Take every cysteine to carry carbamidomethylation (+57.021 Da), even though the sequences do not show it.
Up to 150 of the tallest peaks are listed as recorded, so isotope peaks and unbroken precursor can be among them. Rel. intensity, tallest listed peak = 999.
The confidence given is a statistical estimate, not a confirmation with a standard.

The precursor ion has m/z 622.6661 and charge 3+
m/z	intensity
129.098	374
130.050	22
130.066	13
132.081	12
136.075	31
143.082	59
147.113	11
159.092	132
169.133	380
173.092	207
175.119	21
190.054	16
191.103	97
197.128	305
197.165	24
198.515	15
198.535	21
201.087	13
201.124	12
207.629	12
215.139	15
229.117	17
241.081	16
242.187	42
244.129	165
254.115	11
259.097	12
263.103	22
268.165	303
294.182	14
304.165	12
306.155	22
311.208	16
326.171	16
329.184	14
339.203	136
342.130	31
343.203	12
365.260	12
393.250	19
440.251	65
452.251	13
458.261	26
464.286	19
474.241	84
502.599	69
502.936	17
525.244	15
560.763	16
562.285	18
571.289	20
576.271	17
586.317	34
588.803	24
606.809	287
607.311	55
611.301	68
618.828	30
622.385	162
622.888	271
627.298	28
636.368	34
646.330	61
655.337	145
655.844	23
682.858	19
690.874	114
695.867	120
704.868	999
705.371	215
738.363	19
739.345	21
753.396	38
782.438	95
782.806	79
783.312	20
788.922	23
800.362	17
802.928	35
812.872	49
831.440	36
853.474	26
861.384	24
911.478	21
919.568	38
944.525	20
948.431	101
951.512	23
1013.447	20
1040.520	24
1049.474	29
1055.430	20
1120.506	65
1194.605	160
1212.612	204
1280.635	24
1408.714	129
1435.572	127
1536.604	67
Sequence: KAEEKPVEETAPVPVAAT (firm, 99%)
PTMs: none; Theoretical neutral mass: 1864.9782 Da; Mass error: -0.9 ppm; Matched intensity: 63%; Cleavages seen: 12 of 17; From protein: Calpain catalytic domain-containing protein (SMACR_04079, A0A8S8ZMG9); Species: Sordaria macrospora; Observed mass: 1864.976 Da
Matched peaks: [(143.082, "int AA"), (169.133, "int PV-CO"), (173.092, "y2-H2O+"), (191.103, "y2+"), (197.128, "int PV"), (201.087, "int AE"), (201.124, "int VE-CO"), (229.117, "int VE"), (244.129, "y3-H2O+"), (268.165, "int APV"), (294.182, "int PVP"), (326.171, "int PVE"), (329.184, "b3+"), (339.203, "int PVAA"), (343.203, "y4-H2O+"), (393.250, "int PVPV"), (440.251, "y5-H2O+"), (458.261, "y5+"), (464.286, "int PVPVA"), (562.285, "b10-H2O++"), (571.289, "b10++"), (586.317, "b5+"), (606.809, "b11++"), (607.311, "b11++ 13C"), (627.298, "int PVEETA"), (636.368, "y7-H2O+"), (646.330, "b12-H2O++"), (655.337, "b12++"), (655.844, "b12++ 13C"), (695.867, "b13-H2O++"), (704.868, "b13++"), (705.371, "b13++ 13C"), (753.396, "b14++"), (782.438, "b7+"), (802.928, "b15++"), (911.478, "b8+"), (1040.520, "b9+"), (1194.605, "b11-H2O+"), (1212.612, "b11+"), (1408.714, "b13+")]

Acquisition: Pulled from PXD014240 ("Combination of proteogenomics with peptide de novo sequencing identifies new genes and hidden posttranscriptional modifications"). Species of origin: Sordaria macrospora. Digestion protease: trypsin.